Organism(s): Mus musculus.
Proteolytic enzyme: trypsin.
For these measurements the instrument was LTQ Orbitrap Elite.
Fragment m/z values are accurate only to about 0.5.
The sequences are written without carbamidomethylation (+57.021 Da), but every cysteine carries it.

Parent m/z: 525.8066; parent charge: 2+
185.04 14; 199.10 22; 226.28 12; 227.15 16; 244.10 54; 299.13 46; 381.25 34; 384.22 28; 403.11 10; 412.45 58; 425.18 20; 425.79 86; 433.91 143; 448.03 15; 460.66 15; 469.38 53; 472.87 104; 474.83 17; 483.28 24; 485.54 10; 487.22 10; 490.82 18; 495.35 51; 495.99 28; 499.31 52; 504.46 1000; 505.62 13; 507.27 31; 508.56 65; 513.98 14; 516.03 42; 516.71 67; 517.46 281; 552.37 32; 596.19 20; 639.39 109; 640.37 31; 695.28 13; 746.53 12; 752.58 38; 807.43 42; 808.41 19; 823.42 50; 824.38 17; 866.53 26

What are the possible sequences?
- LANLSK[Carbamyl]HPK (90%)

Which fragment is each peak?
{"244.10": "y2+", "381.25": "y3+", "552.37": "y4+", "639.39": "y5+", "752.58": "y6+", "866.53": "y7+", "433.91": "y7++", "469.38": "y8++", "299.13": "b3+", "499.31": "b5+", "807.43": "b7+", "640.37": "y5+ isotope", "808.41": "b7+ isotope"}

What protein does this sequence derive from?
Creatine kinase M-type (Ckm, P07310), residues 299 to 307.

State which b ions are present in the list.
b3, b5 and b7.